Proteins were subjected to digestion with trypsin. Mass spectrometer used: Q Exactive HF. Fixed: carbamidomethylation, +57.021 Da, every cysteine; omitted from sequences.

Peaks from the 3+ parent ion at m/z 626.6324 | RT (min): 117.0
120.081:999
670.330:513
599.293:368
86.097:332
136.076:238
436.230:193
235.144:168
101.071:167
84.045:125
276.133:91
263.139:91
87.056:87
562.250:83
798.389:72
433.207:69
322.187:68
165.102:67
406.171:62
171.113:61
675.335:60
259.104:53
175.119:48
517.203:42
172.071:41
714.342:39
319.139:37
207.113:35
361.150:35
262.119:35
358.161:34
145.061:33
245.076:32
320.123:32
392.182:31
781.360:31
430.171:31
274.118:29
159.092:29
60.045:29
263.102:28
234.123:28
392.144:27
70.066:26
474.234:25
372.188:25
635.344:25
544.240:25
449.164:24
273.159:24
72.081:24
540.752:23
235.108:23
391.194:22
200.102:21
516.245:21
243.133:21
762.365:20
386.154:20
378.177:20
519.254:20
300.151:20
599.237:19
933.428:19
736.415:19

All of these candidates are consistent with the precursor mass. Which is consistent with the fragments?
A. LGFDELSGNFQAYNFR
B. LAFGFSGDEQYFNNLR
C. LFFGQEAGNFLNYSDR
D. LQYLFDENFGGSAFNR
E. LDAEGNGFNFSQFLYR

Answer A: LGFDELSGNFQAYNFR. Compare the matched b and y ions: 13 for A, 1 for B, 1 for C, 2 for D and 2 for E.

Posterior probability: 99%
Peak annotations: 60.045 -> imm. S | 84.045 -> imm. E-H2O | 86.097 -> imm. L/I | 87.056 -> imm. N | 101.071 -> imm. Q | 120.081 -> imm. F | 136.076 -> imm. Y | 145.061 -> internal-SG | 171.113 -> b2 | 172.071 -> internal-GN | 175.119 -> y1 | 200.102 -> internal-QA | 207.113 -> internal-AY-CO | 234.123 -> internal-NF-CO | 235.108 -> internal-AY | 243.133 -> internal-EL | 245.076 -> internal-DE | 259.104 -> internal-SGN | 262.119 -> internal-NF | 263.102 -> internal-FD | 276.133 -> internal-FQ | 300.151 -> y4++ | 319.139 -> internal-GNF | 320.123 -> internal-GFD | 322.187 -> y2 | 358.161 -> internal-DEL | 372.188 -> internal-LSGN | 392.144 -> internal-FDE | 406.171 -> internal-SGNF | 433.207 -> b4 | 436.230 -> y3 | 449.164 -> internal-GFDE | 544.240 -> b5-H2O | 562.250 -> b5 | 599.293 -> y4 | 670.330 -> y5 | 675.335 -> b6 | 714.342 -> y12-H2O++ | 762.365 -> b7 | 781.360 -> y6-NH3 | 798.389 -> y6 | 933.428 -> b9